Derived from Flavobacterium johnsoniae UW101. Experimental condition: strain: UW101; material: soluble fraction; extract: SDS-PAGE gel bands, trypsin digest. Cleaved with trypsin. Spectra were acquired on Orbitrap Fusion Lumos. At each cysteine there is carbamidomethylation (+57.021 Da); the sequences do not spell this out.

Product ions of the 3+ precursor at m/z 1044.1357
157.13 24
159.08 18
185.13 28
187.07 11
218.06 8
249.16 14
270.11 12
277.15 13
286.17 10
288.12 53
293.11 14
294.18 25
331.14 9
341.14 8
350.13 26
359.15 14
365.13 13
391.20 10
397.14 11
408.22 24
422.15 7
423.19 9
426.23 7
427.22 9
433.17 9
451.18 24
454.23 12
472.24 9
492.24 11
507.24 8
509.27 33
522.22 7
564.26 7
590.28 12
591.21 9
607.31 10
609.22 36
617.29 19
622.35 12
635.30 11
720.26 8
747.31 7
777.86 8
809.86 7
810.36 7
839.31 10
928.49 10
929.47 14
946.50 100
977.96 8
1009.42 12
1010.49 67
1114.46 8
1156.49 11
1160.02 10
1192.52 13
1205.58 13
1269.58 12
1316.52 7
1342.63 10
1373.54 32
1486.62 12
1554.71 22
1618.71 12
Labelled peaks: y2 = 294.18; y3 = 408.22; y4 = 509.27; y5 = 622.35; y9 = 1010.49; y12 = 1269.58; y15 = 1618.71; y15 2+ = 809.86; b2 = 185.13; b3 = 286.17; b5 = 472.24; b6 = 635.30; y2-NH3 = 277.15; y3-NH3 = 391.20; y4-NH3 = 492.24; y9-CH4SO = 946.50; y12-CH4SO = 1205.58; y13-CH4SO = 1342.63; y15-CH4SO = 1554.71; y15-CH4SO 2+ = 777.86; b5-H2O = 454.23; b6-H2O = 617.29; a2 = 157.13; a6 = 607.31; int(DPG) = 270.11; int(TGE) = 288.12; int(IGC) = 331.14; int(GEY) = 350.13; int(ATGE) = 359.15; int(GCF) = 365.13; int(DHGS) = 397.14; int(GCFG) = 422.15; int(TGEY) = 451.18; int(PDHGSD) = 609.22; y15 2+ isotope = 810.36
Rank 1: LATGEYIGCFGLTEPDHGSDPGSM[Oxidation]ITNFK
Chance of being right: 0.90
PTMs: oxidation on M24
Chemical formula: C136H204N34O47S2
Share of listed intensity explained: 70%
Bond coverage: 11 of 28
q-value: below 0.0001
Taxon: Flavobacterium johnsoniae
Precursor neutral mass: 3129.385 Da
Order not shown by the fragments: L1-A2, G4-E5, I7-E14, P15-H17, G18-D20, P21-M24, F28-K29